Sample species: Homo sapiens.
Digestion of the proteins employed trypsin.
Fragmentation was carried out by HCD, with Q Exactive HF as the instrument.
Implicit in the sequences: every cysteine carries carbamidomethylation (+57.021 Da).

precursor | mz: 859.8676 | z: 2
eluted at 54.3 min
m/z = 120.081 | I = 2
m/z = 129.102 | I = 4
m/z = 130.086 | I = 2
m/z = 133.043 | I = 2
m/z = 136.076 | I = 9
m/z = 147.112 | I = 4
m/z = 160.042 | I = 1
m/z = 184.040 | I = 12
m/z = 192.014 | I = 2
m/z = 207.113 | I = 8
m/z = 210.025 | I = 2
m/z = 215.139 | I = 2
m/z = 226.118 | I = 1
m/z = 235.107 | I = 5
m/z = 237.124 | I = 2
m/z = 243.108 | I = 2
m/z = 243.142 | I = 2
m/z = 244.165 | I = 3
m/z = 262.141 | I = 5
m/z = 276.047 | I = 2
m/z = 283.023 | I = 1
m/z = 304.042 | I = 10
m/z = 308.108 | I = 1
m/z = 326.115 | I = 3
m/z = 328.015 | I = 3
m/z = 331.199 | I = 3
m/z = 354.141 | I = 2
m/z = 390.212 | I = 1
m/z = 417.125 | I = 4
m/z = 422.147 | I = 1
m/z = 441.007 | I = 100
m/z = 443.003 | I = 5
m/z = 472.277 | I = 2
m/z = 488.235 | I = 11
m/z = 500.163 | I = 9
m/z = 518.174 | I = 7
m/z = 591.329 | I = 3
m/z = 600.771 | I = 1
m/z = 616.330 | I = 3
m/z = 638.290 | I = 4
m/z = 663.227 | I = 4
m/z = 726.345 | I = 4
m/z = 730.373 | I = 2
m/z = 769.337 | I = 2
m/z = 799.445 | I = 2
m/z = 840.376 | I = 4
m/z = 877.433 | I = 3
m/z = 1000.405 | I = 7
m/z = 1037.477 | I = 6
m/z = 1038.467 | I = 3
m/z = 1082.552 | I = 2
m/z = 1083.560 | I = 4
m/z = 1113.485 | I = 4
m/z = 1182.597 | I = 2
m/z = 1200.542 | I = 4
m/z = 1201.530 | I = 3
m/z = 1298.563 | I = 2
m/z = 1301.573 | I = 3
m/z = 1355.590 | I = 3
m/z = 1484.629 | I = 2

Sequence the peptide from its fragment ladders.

The precursor at m/z 859.8676, charge 2+, has a neutral mass of 1717.721 Da.

Here is the y series, read from the C-terminus and starting from water plus a proton (19.018):
y1 147.112: +128.094 = K
y2 244.165: +97.053 = P
y3 331.199: +87.034 = S
y5 638.290: +307.091 = a mass that would fit C(+57.02) + F
y6 769.337: +131.047 = M
y7 840.376: +71.039 = A
y8 1000.405: +160.029 = C(+57.02)
y9 1113.485: +113.080 = L/I
y11 1298.563: +185.078 = a mass that would fit A + N, or G + Q
y12 1355.590: +57.027 = G
y13 1484.629: +129.039 = E
Last y ion to whole peptide (MH+): 234.10 = a mass that would fit A + Y, or F + S, or H + P

The steps fix {234.10}EG{185.078}LCAM{307.091}SPK, where a mass stands for residues that they leave open. I and L are not distinguished.

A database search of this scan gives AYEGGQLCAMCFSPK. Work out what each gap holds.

The gap of 234.10 is AY, calculated 234.100.
The gap of 185.078 is GQ, calculated 185.080.
The gap of 307.091 is C(cam)F, calculated 307.099.
Whole peptide: calculated 1717.726 Da, measured 1717.721.

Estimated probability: 0.99
Marked peaks: immonium F at 120.081, y1-18 at 129.102, y1-17 at 130.086, immonium C(cam) at 133.043, immonium Y at 136.076, y1 at 147.112, a2 at 207.113, b2 at 235.107, y2 at 244.165, y3 at 331.199, y5 at 638.290, y6 at 769.337, y7 at 840.376, y8 at 1000.405, y9 at 1113.485, y11 at 1298.563, y12 at 1355.590, y13 at 1484.629